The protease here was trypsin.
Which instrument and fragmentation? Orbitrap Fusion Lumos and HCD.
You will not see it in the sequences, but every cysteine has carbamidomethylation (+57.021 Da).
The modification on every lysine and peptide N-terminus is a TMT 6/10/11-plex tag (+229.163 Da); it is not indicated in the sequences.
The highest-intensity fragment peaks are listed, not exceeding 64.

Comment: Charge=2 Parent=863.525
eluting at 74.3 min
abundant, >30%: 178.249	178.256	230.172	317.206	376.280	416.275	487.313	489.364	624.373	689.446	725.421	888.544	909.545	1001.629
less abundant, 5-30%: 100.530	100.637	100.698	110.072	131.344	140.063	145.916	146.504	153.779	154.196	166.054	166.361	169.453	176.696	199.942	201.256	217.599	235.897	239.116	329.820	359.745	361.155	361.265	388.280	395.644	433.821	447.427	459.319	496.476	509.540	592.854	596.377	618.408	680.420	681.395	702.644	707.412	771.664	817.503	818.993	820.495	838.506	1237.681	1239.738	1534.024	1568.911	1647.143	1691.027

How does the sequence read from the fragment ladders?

Precursor m/z = 863.525, charge = 2+, neutral mass = 1725.035 Da.

Reading from the C-terminal end, the y series starts at water plus a proton (19.018):
y1 376.280: +357.262 = K(+229.16)
y2 489.364: +113.084 = L/I
y3 618.408: +129.044 = E
y4 689.446: +71.038 = A
y5 817.503: +128.057 = Q
y6 888.544: +71.041 = A
y7 1001.629: +113.085 = L/I
y9 1239.738: +238.109 = a gap that fits H + T (order open)
MH+ - last y ion: 486.30 = a gap that fits R + T, after taking off the terminal +229.16 (order open)

b-ion ladder, read starting at the N-terminus, from a single proton (1.007):
b1 317.206: +316.199 = S with the terminal +229.16
b2 416.275: +99.069 = V
b3 487.313: +71.038 = A
b4 624.373: +137.060 = H
b5 725.421: +101.048 = T
b6 838.506: +113.085 = L/I
b7 909.545: +71.039 = A
b(n) 1237.681: +328.136 = a stretch of undetermined residues
Delta mass, final b ion to full peptide (MH+ minus water): 470.35 = a gap that fits K(+229.16) + L/I (order open)

The matched peptide is SVAHTIAQAELK, calculated mass 1725.019 Da. Telling L from I takes more than these masses.

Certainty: confident
Peak identities: 110.072 -> Imm-H, 230.172 -> intact tag, 239.116 -> HT internal, 317.206 -> b(1), 376.280 -> y(1), 388.280 -> a(2), 416.275 -> b(2), 459.319 -> a(3), 487.313 -> b(3), 489.364 -> y(2), 596.377 -> a(4), 618.408 -> y(3), 624.373 -> b(4), 689.446 -> y(4), 707.412 -> b(5)-H2O, 725.421 -> b(5), 817.503 -> y(5), 820.495 -> b(6)-H2O, 838.506 -> b(6), 888.544 -> y(6), 909.545 -> b(7), 1001.629 -> y(7), 1237.681 -> b(10), 1239.738 -> y(9)